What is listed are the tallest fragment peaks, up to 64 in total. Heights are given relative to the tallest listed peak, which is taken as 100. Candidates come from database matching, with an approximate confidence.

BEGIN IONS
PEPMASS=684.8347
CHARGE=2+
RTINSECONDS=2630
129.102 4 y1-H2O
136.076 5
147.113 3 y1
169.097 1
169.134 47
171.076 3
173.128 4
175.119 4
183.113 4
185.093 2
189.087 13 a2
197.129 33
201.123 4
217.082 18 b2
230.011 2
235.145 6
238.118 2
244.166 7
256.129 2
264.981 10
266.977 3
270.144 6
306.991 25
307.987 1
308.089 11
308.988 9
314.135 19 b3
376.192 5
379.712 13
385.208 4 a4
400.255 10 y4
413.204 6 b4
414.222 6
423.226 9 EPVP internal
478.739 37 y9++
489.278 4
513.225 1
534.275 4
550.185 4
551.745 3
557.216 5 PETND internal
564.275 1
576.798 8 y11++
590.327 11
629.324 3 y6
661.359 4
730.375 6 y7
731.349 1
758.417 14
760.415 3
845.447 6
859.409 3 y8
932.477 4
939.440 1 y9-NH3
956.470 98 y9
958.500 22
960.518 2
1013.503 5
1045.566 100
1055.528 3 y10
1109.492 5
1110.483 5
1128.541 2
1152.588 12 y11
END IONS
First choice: SEPVPETNDGPVK
Chance of being right: 0.99
Modifications: none
Molecular formula: C58H93N15O23
Calculated monoisotopic mass: 1367.6569 Da
Precursor error: -1.5 ppm
Intensity explained: 39%
Observed mass: 1367.655 Da
Stretches of unproven order: S1-E2, N8-D9, G10-V12

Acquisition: Recorded for this sample: organism: Ixodes scapularis; material: saliva. Enzyme: trypsin. Instrument: Q Exactive.